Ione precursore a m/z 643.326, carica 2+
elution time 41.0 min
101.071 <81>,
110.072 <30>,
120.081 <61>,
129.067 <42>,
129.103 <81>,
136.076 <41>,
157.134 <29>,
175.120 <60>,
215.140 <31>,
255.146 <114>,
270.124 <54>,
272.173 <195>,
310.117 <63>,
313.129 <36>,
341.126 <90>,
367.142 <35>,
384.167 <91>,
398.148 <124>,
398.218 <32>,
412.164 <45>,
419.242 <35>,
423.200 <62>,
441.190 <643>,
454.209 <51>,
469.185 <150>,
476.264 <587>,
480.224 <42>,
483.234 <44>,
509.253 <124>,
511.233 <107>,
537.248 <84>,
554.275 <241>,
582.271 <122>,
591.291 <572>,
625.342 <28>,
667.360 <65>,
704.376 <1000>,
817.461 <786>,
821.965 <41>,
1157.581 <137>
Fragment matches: y1 +R at 175.120, y2 +P at 272.173, y3 +F at 419.242, y4 +G at 476.264, y5 +D at 591.291, y6 +L at 704.376, y7 +L at 817.461, y10 +N[-17.0265]GW at 1157.581, b2 +GA at 129.067, b5 +N[-17.0265]GW at 469.185, b6 +L at 582.271, y2-NH3 at 255.146, a2 at 101.071, a5 at 441.190, a6 at 554.275, internal N[-17.0265]GW at 341.126, internal AN[-17.0265]GW at 412.164, internal N[-17.0265]GWL at 454.209, imm F at 120.081
Possible peptides:
- GAN[-17.0265]GWLLDGFPR [leaning]
Neutral mass: 1284.637 Da

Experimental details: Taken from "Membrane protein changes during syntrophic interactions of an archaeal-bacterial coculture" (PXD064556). Organisms in this study: Nitratidesulfovibrio vulgaris str. Hildenborough and Methanococcus maripaludis S2. Protease used: trypsin. Precursors were fragmented using HCD; instrument: Orbitrap Exploris 480.